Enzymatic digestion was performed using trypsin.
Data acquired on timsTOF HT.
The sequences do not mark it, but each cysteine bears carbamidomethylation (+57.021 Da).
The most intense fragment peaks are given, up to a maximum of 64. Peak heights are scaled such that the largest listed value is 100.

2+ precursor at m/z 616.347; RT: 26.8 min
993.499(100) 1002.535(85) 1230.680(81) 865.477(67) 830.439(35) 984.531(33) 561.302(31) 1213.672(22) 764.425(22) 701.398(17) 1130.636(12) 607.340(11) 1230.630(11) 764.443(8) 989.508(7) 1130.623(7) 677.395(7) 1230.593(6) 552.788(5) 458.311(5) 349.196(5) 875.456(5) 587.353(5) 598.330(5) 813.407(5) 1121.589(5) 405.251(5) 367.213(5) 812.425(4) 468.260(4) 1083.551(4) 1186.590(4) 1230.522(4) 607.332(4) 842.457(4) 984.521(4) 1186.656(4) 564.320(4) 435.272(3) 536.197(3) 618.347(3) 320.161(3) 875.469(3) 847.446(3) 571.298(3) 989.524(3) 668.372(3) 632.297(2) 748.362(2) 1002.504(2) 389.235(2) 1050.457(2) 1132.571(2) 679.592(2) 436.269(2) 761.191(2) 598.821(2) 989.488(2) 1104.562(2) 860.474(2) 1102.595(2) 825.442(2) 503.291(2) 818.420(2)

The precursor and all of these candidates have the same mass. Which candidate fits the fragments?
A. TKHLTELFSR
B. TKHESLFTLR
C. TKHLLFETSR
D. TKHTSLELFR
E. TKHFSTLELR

Option D. b and y ions matched in the spectrum: 4 for A, 4 for B, 5 for C, 10 for D and 4 for E.

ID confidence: 99%
Interpreted peaks: 349.196 [b3-H2O] | 367.213 [b3] | 435.272 [y3] | 468.260 [b4] | 503.291 [int. LELF] | 564.320 [y4] | 607.340 [parent-H2O++] | 668.372 [b6] | 677.395 [y5] | 764.425 [y6] | 865.477 [y7] | 984.521 [y8-H2O] | 1002.535 [y8] | 1130.636 [y9]